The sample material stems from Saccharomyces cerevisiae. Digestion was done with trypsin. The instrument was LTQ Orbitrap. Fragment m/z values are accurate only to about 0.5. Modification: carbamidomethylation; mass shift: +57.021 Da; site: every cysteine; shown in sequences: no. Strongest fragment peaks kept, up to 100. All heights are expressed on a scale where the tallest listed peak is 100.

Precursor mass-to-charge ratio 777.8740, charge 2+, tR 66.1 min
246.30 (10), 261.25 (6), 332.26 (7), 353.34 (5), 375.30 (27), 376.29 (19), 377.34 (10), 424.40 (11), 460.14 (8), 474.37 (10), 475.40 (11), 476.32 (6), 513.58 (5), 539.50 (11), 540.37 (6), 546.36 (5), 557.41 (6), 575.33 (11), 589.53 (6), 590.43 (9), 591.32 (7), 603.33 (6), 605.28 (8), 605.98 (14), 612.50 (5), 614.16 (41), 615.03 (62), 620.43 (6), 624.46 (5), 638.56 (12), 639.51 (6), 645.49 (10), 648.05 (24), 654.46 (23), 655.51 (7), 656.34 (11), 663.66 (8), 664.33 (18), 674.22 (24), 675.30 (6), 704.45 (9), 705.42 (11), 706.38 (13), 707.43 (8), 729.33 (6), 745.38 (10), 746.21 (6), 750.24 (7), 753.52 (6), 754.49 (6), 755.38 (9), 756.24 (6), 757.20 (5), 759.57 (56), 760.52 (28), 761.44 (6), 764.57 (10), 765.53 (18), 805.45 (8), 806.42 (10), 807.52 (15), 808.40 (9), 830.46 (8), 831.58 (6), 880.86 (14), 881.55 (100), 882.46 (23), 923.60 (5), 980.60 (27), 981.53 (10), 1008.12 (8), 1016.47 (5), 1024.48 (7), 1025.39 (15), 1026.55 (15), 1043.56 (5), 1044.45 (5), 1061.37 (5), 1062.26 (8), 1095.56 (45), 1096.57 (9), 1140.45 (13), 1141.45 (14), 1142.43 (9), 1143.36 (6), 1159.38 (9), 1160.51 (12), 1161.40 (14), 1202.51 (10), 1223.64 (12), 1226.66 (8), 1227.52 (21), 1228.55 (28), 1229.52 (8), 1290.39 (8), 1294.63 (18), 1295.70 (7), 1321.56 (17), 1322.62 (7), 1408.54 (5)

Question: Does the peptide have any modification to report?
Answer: Yes, a heavy SILAC label on K14.

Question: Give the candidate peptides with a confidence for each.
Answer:
#1 MEAQDVVQDDALSK[+6.0201], probability 99%

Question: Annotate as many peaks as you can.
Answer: 261.25 is b2; 332.26 is b3; 353.34 is y3; 424.40 is y4; 460.14 is b4; 539.50 is y5 or y10-H2O^2+; 557.41 is b5-H2O; 575.33 is b5; 612.50 is y11^2+; 648.05 is y12^2+; 654.46 is y6; 655.51 is y6 isotope; 656.34 is b6-H2O; 674.22 is b6; 675.30 is b6 isotope; 755.38 is b7-H2O; 881.55 is y8; 882.46 is y8 isotope; 980.60 is y9; 981.53 is y9 isotope; 1016.47 is b9; 1095.56 is y10; 1096.57 is y10 isotope; 1202.51 is b11; 1223.64 is y11; 1294.63 is y12; 1295.70 is y12 isotope

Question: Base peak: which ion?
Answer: The annotation at m/z 881.55 is y8, which stands for the last 8 residues (VQDDALSK), charge 1+.

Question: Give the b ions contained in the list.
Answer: b2, b3, b4, b5, b6, b9 and b11.